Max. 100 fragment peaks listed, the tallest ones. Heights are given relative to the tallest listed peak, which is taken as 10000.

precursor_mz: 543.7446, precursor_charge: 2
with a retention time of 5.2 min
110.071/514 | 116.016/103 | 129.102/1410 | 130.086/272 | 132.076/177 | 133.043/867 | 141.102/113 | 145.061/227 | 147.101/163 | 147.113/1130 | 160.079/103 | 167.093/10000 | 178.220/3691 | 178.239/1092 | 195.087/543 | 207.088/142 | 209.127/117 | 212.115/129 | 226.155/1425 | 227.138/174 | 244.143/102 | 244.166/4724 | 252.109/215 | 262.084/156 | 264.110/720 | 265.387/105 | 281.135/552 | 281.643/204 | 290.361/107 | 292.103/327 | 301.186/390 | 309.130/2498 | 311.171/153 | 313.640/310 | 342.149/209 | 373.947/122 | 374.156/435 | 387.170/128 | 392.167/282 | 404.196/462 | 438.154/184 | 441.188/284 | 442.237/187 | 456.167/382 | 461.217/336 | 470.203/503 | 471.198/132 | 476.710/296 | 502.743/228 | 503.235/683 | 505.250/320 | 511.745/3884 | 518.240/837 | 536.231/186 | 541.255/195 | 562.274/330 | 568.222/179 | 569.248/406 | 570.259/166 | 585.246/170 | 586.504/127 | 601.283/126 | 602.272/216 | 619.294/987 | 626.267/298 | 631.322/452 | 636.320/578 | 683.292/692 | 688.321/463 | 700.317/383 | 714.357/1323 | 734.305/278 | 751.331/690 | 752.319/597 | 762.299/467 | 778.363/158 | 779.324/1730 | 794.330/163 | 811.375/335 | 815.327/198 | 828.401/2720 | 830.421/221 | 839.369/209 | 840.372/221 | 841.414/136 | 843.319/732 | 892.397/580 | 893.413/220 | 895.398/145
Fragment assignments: y1 +K = 147.11, y2 +P = 244.17, y3 +C[Carbamidomethyl] = 404.20, y4 +G = 461.22, y5 +G = 518.24, y6 +L = 631.32, y7 +M[Oxidation] = 778.36, y8 +N = 892.40, b1 +[Carbamidomethyl]-H = 195.09, b2 +N = 309.13, b3 +M[Oxidation] = 456.17, b4 +L = 569.25, b5 +G = 626.27, b5++ = 313.64, b6 +G = 683.29, b6++ = 342.15, b7 +C[Carbamidomethyl] = 843.32, y1-H2O = 129.10, y1-NH3 = 130.09, y2-H2O = 226.16, y2-NH3 = 227.14, y3-NH3 = 387.17, y7-CH4SO = 714.36, y8-CH4SO = 828.40, b2-NH3 = 292.10, b3-CH4SO = 392.17, b3-H2O = 438.15, b4-CH4SO = 505.25, b5-CH4SO = 562.27, b6-CH4SO = 619.29, b7-CH4SO = 779.32, a1 = 167.09, a2 = 281.14, a4 = 541.26, a7 = 815.33, prec-CH4SO++ = 511.75, internal NM[Oxidation] = 262.08, immonium H = 110.07, immonium C(cam) = 133.04
Possible identities: {"[Carbamidomethyl]-HNM[Oxidation]LGGC[Carbamidomethyl]PK": "uncertain", "H[Carbamidomethyl]NM[Oxidation]LGGC[Carbamidomethyl]PK": "outside chance"}
The doubt is over which residue is modified.
Observed mass: 1085.475 Da

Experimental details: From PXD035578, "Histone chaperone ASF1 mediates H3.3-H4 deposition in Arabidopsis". This sample is of Arabidopsis thaliana origin. The study asks whether the Arabidopsis histone chaperone ASF1 works with the HIRA (H3.3) or CAF-1 (H3.1) deposition pathway. Immunoprecipitation-mass spectrometry of tagged ASF1A and ASF1B from inflorescences identified interacting proteins, alongside genetic, chromatin and transcriptomic analyses of asf1 mutants. Recorded for this sample: strain: Col-0; method: IP-MS, 140 min gradient, Orbitrap. Digestion protease: trypsin. Fragmented using HCD.